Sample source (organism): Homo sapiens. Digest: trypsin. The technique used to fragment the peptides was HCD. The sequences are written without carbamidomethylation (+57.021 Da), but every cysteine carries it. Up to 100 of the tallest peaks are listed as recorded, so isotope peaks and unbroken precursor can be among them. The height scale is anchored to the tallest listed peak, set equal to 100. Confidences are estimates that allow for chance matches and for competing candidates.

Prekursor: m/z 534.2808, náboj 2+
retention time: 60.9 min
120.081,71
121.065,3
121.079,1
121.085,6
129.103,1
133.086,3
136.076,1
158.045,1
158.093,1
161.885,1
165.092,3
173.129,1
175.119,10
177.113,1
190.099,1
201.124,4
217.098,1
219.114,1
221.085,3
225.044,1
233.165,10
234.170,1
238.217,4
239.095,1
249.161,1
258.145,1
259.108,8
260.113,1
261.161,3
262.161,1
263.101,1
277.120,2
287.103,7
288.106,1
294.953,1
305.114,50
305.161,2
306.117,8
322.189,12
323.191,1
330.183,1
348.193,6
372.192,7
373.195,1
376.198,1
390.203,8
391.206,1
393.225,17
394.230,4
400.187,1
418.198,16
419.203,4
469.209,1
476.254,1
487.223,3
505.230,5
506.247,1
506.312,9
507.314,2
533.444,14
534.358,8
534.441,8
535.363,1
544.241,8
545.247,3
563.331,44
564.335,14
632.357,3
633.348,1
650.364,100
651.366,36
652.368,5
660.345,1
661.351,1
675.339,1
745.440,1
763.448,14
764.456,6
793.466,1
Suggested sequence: [Acetyl]-DFLSGLAFR - very high, 99%
Mods: acetylation on the N-terminus
Chemical formula: C50H74N12O14
Calculated monoisotopic mass: 1066.5447 Da
Precursor mass error: +2.2 ppm
Bond coverage: 8 of 8
Protein match: Tryptophan 5-hydroxylase 1 (TPH1, P17752)
Protein's organism: Homo sapiens
Precursor neutral mass: 1066.547 Da
Matched peaks:
- 120.081: imm. F
- 121.085: imm. F M+1
- 158.045: b1
- 158.093: y1-NH3
- 173.129: internal-LS-CO
- 175.119: y1
- 201.124: internal-LS
- 219.114: internal-AF
- 233.165: internal-FL-CO
- 234.170: internal-FL-CO M+1
- 258.145: internal-LSG
- 261.161: internal-FL
- 277.120: a2
- 287.103: b2-H2O
- 288.106: b2-H2O M+1
- 305.114: b2
- 305.161: y2-NH3
- 306.117: b2 M+1
- 322.189: y2
- 323.191: y2 M+1
- 330.183: internal-FLS-H2O
- 348.193: internal-FLS
- 376.198: y3-NH3
- 390.203: a3
- 391.206: a3 M+1
- 393.225: y3
- 394.230: y3 M+1
- 400.187: b3-H2O
- 418.198: b3
- 419.203: b3 M+1
- 487.223: b4-H2O
- 505.230: b4
- 506.312: y4
- 507.314: y4 M+1
- 544.241: b5-H2O
- 545.247: b5-H2O M+1
- 563.331: y5
- 564.335: y5 M+1
- 632.357: y6-H2O
- 650.364: y6
- 651.366: y6 M+1
- 652.368: y6 M+2
- 675.339: b6
- 745.440: y7-H2O
- 763.448: y7
- 764.456: y7 M+1